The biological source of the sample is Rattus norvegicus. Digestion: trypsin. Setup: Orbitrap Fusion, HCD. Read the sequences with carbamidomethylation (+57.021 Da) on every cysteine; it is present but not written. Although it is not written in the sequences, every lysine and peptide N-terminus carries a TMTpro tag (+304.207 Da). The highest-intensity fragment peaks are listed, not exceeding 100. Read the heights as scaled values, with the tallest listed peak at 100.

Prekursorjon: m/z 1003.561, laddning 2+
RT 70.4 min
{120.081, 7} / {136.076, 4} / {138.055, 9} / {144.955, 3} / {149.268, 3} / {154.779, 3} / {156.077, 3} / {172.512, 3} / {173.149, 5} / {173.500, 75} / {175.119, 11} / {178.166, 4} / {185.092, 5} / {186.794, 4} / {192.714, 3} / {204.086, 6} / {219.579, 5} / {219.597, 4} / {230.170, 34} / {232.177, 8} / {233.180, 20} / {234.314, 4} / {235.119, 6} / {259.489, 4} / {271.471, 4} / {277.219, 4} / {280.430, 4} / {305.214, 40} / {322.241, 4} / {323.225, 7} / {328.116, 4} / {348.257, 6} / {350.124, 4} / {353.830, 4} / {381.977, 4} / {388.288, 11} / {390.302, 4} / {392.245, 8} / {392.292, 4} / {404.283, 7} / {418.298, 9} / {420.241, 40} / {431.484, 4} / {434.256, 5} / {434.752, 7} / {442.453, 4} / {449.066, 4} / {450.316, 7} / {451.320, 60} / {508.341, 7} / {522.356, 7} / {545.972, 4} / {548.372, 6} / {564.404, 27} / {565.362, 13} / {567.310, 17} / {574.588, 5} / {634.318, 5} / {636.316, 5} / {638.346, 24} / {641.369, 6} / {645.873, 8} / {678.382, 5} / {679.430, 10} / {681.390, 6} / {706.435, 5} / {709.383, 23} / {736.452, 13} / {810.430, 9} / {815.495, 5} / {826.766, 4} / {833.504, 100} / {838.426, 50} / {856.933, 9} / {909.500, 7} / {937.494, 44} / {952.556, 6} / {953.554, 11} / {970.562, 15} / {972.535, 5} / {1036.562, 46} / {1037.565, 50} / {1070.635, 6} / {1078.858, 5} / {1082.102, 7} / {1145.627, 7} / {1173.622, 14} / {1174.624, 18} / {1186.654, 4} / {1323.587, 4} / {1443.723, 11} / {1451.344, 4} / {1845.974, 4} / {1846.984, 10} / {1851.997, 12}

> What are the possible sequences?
{"DFAAEVVHPGDLK": 0.99}

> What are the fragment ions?
y5 (833.504); y1 (451.320); b5 (838.426); b7 13C (1037.565); b7 (1036.562); b6 (937.494); b1 (420.241); tag ion (305.214); y2 (564.404); b3 (638.346); b4 (709.383); b8 13C (1174.624); b2 (567.310); y6 (970.562); b8 (1173.622); y4 (736.452); y3 (679.430); a5 (810.430); a1 (392.245); a8 (1145.627); imm F (120.081); a6 (909.500); a4 (681.390); int HP (235.119); y6-H2O (952.556); y5-H2O (815.495)

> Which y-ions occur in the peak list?
y1, y2, y3, y4, y5 and y6.

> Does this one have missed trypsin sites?
None were missed.

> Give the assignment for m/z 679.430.
The ion y3 accounts for m/z 679.430: the last 3 residues (DLK), charge 1+.